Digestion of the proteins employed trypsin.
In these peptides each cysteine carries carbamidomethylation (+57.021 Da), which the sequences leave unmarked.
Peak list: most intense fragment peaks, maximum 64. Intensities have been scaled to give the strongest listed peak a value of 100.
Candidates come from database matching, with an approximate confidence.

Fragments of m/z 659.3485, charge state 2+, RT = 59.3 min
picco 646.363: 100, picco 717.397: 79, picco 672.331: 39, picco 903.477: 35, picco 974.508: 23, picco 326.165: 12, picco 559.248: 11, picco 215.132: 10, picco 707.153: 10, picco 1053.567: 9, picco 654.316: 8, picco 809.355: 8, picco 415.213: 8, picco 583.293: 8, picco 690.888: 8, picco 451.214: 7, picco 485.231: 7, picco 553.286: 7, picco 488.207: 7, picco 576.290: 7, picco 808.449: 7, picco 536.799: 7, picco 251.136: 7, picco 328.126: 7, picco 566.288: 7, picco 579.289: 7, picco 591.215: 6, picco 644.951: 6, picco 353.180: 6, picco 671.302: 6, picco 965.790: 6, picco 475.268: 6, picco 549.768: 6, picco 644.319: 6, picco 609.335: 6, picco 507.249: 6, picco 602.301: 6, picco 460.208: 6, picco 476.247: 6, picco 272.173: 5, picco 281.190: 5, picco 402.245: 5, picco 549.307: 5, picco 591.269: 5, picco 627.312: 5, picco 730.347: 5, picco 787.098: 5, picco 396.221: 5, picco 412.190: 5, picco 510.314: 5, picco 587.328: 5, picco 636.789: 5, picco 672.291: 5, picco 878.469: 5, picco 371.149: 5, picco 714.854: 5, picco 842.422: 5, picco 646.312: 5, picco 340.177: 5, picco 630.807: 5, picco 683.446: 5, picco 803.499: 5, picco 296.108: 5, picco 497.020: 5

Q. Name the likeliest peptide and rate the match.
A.
1) LTQ[Deamidated]AWAPFINR - 95%

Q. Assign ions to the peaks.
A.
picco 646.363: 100 [y5], picco 717.397: 79 [y6], picco 672.331: 39 [b6], picco 903.477: 35 [y7], picco 974.508: 23 [y8], picco 326.165: 12 [b3-H2O], picco 559.248: 11 [none], picco 215.132: 10 [none], picco 707.153: 10 [none], picco 1053.567: 9 [none], picco 654.316: 8 [b6-H2O], picco 809.355: 8 [none], picco 415.213: 8 [b4], picco 583.293: 8 [b5-H2O], picco 690.888: 8 [none], picco 451.214: 7 [none], picco 485.231: 7 [none], picco 553.286: 7 [none], picco 488.207: 7 [int TQ[Deamidated]AW], picco 576.290: 7 [none], picco 808.449: 7 [none], picco 536.799: 7 [none], picco 251.136: 7 [none], picco 328.126: 7 [none], picco 566.288: 7 [none], picco 579.289: 7 [none], picco 591.215: 6 [none], picco 644.951: 6 [none], picco 353.180: 6 [none], picco 671.302: 6 [none], picco 965.790: 6 [none], picco 475.268: 6 [none], picco 549.768: 6 [none], picco 644.319: 6 [none], picco 609.335: 6 [none], picco 507.249: 6 [none], picco 602.301: 6 [none], picco 460.208: 6 [none], picco 476.247: 6 [none], picco 272.173: 5 [none], picco 281.190: 5 [none], picco 402.245: 5 [y3], picco 549.307: 5 [y4], picco 591.269: 5 [none], picco 627.312: 5 [none], picco 730.347: 5 [none], picco 787.098: 5 [none], picco 396.221: 5 [none], picco 412.190: 5 [none], picco 510.314: 5 [none], picco 587.328: 5 [none], picco 636.789: 5 [none], picco 672.291: 5 [none], picco 878.469: 5 [none], picco 371.149: 5 [none], picco 714.854: 5 [none], picco 842.422: 5 [none], picco 646.312: 5 [none], picco 340.177: 5 [none], picco 630.807: 5 [none], picco 683.446: 5 [none], picco 803.499: 5 [none], picco 296.108: 5 [none], picco 497.020: 5 [none]

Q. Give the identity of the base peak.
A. Assignment for m/z 646.363: y5, i.e. the last 5 residues (PFINR), charge 1+.

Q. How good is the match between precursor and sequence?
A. Calculated m/z 659.3511 implies an error of -4.0 ppm.

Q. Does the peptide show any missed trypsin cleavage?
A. No missed cleavages.